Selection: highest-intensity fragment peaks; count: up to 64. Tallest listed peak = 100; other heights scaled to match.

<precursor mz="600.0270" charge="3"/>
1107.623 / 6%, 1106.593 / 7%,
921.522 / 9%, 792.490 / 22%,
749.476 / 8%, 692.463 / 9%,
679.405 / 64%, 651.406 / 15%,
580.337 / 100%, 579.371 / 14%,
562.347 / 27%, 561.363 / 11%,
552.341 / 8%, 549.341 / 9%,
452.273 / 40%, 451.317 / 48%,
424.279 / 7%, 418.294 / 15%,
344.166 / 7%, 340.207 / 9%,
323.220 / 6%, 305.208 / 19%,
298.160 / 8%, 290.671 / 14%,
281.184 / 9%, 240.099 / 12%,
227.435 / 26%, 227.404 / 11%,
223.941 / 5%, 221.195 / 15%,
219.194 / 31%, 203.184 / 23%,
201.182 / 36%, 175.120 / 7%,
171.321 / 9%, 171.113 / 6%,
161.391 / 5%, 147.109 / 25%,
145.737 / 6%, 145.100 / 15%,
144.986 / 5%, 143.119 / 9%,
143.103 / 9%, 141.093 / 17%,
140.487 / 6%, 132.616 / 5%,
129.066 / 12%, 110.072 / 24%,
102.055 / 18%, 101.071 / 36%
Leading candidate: (+304.21)-FQVLEQGLQK(+304.21)
Confidence: very high
PTMs: an iTRAQ 8-plex tag on the N-terminus and an iTRAQ 8-plex tag on K10
Chemical formula: C68[13C]14H136N20[15N]2O22
Calculated monoisotopic mass: 1797.0610 Da
Intensity explained: 54%
Backbone bonds with an ion: 9 of 9
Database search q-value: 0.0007
Precursor neutral mass: 1797.059 Da
What each peak is:
580.34 b2
679.41 b3
451.32 y1
452.27 b1
101.07 immonium Q
562.35 y2-NH3
792.49 b4
305.21 whole tag
102.06 immonium E
651.41 a3
579.37 y2
561.36 y2-H2O
921.52 b5
692.46 y3
749.48 y4
552.34 a2
1106.59 b7
424.28 a1
171.11 int. GL

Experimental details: Species: Capra hircus. The sample: strain: Anhui white goat; material: ovary; itraq mix: prepubertal and pubertal ovaries. Cleavage enzyme: trypsin. Analysis was carried out on Q Exactive HF.